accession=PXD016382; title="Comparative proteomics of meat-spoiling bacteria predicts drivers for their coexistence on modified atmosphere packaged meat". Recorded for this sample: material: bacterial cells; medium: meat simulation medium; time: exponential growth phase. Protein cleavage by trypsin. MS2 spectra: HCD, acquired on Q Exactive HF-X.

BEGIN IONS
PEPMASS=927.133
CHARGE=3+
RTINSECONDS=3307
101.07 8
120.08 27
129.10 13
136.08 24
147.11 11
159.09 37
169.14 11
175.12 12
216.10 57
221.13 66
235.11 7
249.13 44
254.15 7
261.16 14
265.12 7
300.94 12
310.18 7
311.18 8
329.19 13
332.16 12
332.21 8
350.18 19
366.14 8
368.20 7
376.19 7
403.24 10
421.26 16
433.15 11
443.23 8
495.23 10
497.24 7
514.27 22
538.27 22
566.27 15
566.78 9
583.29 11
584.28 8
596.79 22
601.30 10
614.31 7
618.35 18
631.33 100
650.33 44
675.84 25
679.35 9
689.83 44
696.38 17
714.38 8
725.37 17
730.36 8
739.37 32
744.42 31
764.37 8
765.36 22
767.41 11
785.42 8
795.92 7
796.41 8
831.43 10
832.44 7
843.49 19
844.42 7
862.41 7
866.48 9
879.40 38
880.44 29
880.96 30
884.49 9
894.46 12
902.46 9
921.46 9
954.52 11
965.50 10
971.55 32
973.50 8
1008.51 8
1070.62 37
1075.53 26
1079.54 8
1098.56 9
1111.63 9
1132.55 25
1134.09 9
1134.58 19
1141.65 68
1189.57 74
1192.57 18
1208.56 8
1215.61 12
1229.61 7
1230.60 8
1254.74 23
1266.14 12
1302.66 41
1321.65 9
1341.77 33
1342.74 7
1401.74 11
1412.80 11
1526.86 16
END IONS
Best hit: TFTYALDKDHWVIGGPVNN[Deamidated]GGDVFR (prob. 0.95)
Chemical formula: C127H183N33O38
Calculated monoisotopic mass: 2778.3402 Da
Explained intensity: 47%
Bonds covered: 16 of 24
Assigned peaks:
175.12	y1
421.26	y3
650.33	y6
765.36	y7
879.40	y8
1075.53	y10
538.27	y10^2+
1132.55	y11
566.78	y11^2+
1189.57	y12
1302.66	y13
1401.74	y14
1098.56	y20^2+
1134.09	y21^2+
1215.61	y22^2+
1266.14	y23^2+
249.13	b2
350.18	b3
584.28	b5
1192.57	b10
596.79	b10^2+
689.83	b11^2+
739.37	b12^2+
795.92	b13^2+
1229.61	b23^2+
332.16	b3-H2O
495.23	b4-H2O
566.27	b5-H2O
679.35	b6-H2O
730.36	b12-H2O^2+
844.42	b15-NH3^2+
221.13	a2
921.46	precursor-NH3^3+
235.11	int(YA)
254.15	int(GPV)
265.12	int(TY)
311.18	int(PVN)
368.20	int(GPVN)
120.08	imm(F)
136.08	imm(Y)
159.09	imm(W)
796.41	b13^2+ M+1